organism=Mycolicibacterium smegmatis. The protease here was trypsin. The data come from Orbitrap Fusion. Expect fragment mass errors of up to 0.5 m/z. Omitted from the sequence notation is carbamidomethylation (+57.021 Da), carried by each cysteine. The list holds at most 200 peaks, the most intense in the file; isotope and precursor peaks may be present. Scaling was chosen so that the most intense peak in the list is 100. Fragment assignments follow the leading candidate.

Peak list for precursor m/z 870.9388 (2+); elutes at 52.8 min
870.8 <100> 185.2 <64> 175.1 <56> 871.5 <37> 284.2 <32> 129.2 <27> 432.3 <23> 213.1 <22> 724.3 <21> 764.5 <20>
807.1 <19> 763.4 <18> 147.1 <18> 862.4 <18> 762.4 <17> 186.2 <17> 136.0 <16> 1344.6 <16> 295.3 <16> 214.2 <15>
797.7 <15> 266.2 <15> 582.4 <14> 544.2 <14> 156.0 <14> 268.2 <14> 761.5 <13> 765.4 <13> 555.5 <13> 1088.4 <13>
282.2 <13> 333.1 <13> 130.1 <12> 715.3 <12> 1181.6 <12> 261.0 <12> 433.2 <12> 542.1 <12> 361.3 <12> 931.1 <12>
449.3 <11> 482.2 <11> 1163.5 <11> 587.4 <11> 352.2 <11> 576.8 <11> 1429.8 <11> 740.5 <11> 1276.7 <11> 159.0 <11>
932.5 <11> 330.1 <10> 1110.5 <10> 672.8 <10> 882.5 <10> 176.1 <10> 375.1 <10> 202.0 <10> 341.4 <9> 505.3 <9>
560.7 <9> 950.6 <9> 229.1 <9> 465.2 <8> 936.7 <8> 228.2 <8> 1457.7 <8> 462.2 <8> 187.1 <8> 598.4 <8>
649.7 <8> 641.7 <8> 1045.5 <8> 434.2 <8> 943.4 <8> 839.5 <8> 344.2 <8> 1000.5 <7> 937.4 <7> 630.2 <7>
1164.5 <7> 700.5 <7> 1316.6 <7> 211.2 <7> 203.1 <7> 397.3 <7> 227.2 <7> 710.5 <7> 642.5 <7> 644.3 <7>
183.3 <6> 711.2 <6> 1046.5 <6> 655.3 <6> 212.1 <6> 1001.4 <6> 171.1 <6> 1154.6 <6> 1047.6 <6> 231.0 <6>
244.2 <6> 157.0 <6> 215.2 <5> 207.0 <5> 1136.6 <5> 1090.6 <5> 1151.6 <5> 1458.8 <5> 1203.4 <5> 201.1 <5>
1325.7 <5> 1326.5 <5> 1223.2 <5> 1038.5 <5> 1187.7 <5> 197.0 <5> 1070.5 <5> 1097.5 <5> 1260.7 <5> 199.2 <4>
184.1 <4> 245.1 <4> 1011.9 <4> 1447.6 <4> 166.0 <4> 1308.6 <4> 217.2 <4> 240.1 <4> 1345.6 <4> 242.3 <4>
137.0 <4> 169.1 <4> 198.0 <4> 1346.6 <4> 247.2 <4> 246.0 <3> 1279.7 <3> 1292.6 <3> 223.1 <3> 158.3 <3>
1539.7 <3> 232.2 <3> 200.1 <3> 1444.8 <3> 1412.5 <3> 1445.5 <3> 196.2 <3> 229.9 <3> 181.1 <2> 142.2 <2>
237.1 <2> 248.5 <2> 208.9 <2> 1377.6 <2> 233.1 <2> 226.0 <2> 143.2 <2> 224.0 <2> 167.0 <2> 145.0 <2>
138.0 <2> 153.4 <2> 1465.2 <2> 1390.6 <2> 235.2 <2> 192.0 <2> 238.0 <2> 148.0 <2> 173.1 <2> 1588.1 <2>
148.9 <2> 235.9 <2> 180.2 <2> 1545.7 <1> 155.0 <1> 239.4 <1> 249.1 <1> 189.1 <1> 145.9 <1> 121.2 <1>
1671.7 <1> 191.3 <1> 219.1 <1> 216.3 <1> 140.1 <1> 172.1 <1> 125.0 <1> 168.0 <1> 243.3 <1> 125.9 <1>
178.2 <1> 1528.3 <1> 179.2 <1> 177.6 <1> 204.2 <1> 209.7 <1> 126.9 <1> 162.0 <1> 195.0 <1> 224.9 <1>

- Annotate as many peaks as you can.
  129.2	a1
136.0	imm(Y)
147.1	y1
211.2	b2-17
228.2	b2
266.2	y2-18
282.2	b3-17
284.2	y2
397.3	y3
462.2	b4
724.3	b6
882.5	b8
943.4	y8-17
1000.5	y9-17
1001.4	y9-17 M+1
1110.5	b10
1163.5	b11-18
1181.6	b11
1279.7	y11
1344.6	b12
1345.6	b12 M+1
1457.7	b13
1458.8	b13 M+1

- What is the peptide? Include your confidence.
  {"RAAYFDGTVEAYLHK": 0.99}

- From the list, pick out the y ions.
  y1, y2, y3 and y11.